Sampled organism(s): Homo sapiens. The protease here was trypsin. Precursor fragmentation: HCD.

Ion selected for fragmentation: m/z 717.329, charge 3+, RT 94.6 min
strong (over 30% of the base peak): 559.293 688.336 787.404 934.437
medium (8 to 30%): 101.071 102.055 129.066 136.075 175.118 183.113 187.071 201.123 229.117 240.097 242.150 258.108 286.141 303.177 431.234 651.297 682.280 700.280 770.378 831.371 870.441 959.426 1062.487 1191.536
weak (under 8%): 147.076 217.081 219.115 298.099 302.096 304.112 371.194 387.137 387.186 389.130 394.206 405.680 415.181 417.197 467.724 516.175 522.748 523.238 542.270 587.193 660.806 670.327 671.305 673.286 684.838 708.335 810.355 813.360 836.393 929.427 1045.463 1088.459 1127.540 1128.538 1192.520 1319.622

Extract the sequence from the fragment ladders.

Precursor m/z = 717.329, charge = 3+, neutral mass = 2148.965 Da.

In the y series, reading runs from the C-terminus and begins at water plus a proton (19.018):
y1 175.118: +156.100 = R
y2 303.177: +128.059 = Q
y3 431.234: +128.057 = Q
y4 559.293: +128.059 = Q
y5 688.336: +129.043 = E
y6 787.404: +99.068 = V
y7 934.437: +147.033 = M(+15.99)
y8 1062.487: +128.050 = Q
y9 1191.536: +129.049 = E
Step from the last y ion to MH+: 958.44 = a gap (residues unknown)

We read the b series from the N-terminus, starting from a proton (1.007):
b2 229.117: +228.110 = tentatively D + L/I, or E + V, or M + P, order unknown
b3 286.141: +57.024 = G
b4 415.181: +129.040 = E
b ion 831.371: +416.190 = a gap (residues unknown)
b ion 959.426: +128.055 = Q
b ion 1088.459: +129.033 = E

Partial sequence: <228.110>GE<416.190>QEQM(+15.99)VEQQQR.

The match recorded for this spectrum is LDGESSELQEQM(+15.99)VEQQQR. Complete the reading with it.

LD weighs 228.111, for the gap of 228.110.
SSEL weighs 416.191, for the gap of 416.190.
Calculated mass 2148.959 Da; observed 2148.965 Da.

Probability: 99%
What each peak is: y1 = 175.118, y2 = 303.177, y3 = 431.234, y4 = 559.293, y5 = 688.336, y6 = 787.404, y6++ = 394.206, y7 = 934.437, y7++ = 467.724, y8 = 1062.487, y9 = 1191.536, b2 = 229.117, b3 = 286.141, b4 = 415.181, b8 = 831.371, b9 = 959.426, b10 = 1088.459, y4-NH3 = 542.270, y5-H2O = 670.327, y5-NH3 = 671.305, y6-NH3 = 770.378, y7-CH4SO = 870.441, y8-NH3 = 1045.463, y8-H2O++ = 522.748, y8-NH3++ = 523.238, y9-CH4SO = 1127.540, y10-H2O++ = 651.297, y11-NH3++ = 708.335, b7-H2O = 700.280, b8-H2O = 813.360, a2 = 201.123, a4 = 387.186, int(GE) = 187.071, int(ES) = 217.081, int(QE-H2O) = 240.097, int(LQ) = 242.150, int(QE) = 258.108, int(DGE) = 302.096, int(ESS) = 304.112, int(ELQ) = 371.194, int(DGES) = 389.130, int(SSEL) = 417.197, imm Q = 101.071, imm E = 102.055, y9-CH4SO iso1 = 1128.538